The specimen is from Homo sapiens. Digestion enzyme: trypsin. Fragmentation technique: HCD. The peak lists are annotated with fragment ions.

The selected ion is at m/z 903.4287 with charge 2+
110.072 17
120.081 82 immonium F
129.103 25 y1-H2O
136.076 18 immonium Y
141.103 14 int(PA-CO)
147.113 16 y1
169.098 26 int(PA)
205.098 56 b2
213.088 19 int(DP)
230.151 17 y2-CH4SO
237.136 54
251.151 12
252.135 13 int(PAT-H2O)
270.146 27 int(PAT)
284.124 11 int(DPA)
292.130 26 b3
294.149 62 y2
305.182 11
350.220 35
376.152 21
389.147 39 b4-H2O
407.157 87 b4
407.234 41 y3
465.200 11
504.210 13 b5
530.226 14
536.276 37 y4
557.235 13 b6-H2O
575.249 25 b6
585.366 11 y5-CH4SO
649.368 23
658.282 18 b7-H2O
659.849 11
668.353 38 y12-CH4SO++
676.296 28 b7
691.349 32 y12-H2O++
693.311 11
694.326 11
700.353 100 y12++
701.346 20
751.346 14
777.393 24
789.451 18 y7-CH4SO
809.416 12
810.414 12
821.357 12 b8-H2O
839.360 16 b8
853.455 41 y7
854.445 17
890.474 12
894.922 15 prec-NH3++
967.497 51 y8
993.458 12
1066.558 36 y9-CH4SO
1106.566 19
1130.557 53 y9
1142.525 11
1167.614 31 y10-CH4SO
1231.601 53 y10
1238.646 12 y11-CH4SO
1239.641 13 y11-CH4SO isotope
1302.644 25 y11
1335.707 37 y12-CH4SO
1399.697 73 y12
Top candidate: FGSDPATYNGFLEIM(ox)K (prob. 99%)
Modifications: oxidation on M15 | Explained intensity: 78% | Bonds covered: 12 of 15 | From protein: Paired amphipathic helix protein Sin3b (SIN3B, O75182) | Protein positions: 55-70 | Species: Homo sapiens | Stretches of unproven order: F1-G2, G10-L12